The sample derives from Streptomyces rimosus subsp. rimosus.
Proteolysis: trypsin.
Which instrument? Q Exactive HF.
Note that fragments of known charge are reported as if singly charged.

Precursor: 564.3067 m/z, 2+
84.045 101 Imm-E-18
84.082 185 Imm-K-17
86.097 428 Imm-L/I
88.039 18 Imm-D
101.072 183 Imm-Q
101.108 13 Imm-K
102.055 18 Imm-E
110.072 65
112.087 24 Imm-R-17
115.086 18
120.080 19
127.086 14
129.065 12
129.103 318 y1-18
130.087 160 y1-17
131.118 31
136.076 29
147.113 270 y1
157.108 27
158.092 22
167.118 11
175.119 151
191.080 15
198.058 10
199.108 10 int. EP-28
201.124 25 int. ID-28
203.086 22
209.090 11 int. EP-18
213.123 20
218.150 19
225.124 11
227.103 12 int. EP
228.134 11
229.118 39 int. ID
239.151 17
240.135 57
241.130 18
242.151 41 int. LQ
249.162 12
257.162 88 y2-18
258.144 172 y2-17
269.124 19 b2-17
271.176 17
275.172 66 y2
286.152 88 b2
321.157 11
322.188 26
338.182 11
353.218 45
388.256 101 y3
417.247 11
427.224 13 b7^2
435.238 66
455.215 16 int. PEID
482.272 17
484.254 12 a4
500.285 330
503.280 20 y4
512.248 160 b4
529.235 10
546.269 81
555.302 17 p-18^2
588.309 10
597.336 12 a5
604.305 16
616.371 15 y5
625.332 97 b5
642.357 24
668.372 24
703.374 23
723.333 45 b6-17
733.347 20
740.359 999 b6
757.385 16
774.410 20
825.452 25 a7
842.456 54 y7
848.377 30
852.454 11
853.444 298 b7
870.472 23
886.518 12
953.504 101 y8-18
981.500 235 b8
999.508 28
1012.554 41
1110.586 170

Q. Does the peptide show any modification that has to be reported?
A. Modifications to report: none.

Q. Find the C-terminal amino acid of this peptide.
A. Lysine, written K.

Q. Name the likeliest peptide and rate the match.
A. REPEIDLQK - secure, 99%

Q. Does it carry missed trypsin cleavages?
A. Cleavage was missed after R1, for a total of 1.

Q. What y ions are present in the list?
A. y1, y2, y3, y4, y5 and y7.

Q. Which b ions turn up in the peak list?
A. b2, b4, b5, b6, b7 and b8.